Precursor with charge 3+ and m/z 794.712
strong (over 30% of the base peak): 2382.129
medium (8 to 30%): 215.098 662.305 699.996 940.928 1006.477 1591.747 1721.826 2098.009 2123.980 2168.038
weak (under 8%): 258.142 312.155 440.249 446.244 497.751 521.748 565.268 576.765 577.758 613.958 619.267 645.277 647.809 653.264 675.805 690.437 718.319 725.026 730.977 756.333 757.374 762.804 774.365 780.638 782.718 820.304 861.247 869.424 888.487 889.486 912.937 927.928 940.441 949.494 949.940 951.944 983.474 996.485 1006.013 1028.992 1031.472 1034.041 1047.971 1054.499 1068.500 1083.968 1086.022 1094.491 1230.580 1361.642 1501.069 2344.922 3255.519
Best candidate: unassigned

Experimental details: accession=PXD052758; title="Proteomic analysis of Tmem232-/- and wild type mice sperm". Origin (species): Mus musculus. Sample conditions: material: sperm from caudal epididymis; time: 8 weeks old; multiplexed genotypes: Tmem232 knockout and wild type. Digested with trypsin. Instrument: timsTOF Pro. Where isotope peaks gave a fragment's charge, it was converted to its singly charged m/z.